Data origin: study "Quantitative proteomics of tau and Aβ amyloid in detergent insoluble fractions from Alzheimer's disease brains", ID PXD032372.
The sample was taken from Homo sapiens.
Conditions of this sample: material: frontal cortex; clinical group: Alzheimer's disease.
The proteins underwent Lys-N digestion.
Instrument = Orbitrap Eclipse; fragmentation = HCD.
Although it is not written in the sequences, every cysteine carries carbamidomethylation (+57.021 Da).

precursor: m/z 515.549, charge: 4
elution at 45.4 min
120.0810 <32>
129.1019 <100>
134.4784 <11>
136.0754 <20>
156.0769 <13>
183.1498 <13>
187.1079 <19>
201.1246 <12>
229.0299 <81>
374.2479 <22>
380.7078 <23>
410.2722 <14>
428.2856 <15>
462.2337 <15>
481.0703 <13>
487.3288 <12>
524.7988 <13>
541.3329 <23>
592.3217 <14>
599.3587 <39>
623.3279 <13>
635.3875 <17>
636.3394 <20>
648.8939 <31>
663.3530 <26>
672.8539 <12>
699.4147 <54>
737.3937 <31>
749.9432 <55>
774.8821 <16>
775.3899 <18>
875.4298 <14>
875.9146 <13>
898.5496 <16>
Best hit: KGEFVTTVQQRGAAVIKAR (90%)
Monoisotopic mass: 2058.1698 Da
Protein match: Malate dehydrogenase, cytoplasmic (MDH1, P40925)
Position in protein: 220-238
Protein's organism: Homo sapiens
Neutral mass: 2058.167 Da
Ions assigned:
120.0810 <32> immonium F
129.1019 <100> none
134.4784 <11> none
136.0754 <20> none
156.0769 <13> none
183.1498 <13> none
187.1079 <19> none
201.1246 <12> none
229.0299 <81> none
374.2479 <22> y3
380.7078 <23> none
410.2722 <14> none
428.2856 <15> none
462.2337 <15> b4
481.0703 <13> none
487.3288 <12> y4
524.7988 <13> none
541.3329 <23> none
592.3217 <14> none
599.3587 <39> y11^2+
623.3279 <13> none
635.3875 <17> none
636.3394 <20> none
648.8939 <31> y12^2+
663.3530 <26> none
672.8539 <12> none
699.4147 <54> y13^2+
737.3937 <31> b14^2+
749.9432 <55> y14^2+
774.8821 <16> none
775.3899 <18> none
875.4298 <14> none
875.9146 <13> none
898.5496 <16> none